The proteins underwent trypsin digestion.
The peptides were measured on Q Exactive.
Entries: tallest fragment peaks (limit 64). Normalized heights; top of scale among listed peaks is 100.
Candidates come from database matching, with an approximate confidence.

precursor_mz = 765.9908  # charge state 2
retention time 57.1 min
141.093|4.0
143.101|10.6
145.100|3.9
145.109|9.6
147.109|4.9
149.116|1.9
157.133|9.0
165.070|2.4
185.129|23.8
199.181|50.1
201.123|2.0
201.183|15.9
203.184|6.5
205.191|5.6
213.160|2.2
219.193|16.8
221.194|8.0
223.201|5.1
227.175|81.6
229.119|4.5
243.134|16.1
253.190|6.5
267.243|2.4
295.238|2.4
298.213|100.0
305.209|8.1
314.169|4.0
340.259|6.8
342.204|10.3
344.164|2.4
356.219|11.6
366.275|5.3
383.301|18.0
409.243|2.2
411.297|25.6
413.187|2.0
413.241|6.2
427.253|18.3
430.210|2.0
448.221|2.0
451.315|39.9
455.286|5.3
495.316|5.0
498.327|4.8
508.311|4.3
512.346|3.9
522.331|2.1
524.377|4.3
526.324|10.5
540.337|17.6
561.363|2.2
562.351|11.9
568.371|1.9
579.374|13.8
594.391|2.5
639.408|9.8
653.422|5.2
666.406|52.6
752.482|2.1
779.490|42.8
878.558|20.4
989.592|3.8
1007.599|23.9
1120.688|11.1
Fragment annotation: int(IA-28) (157.133), int(IA) (185.129), a2 (199.181), int(LS) (201.123), int(VL) (213.160), b2 (227.175), int(EV) (229.119), int(LE) (243.134), b3 (298.213), cleaved tag (305.209), int(LLE) (356.219), a4 (383.301), b4 (411.297), int(ALLE) (427.253), y1 (451.315), int(LLEV) (455.286), b5 (524.377), y2-18 (561.363), y2-17 (562.351), y2 (579.374), b6 (653.422), y3 (666.406), b7 (752.482), y4 (779.490), y5 (878.558), y6-18 (989.592), y6 (1007.599), y7 (1120.688)
First choice: LIALLEVLSQK(+304.21) (high)
Modified residues: an iTRAQ 8-plex tag on K11
Matched intensity: 74%
Cleavages seen: 9 of 10
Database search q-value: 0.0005
Precursor neutral mass: 1529.967 Da
Order not shown by the fragments: none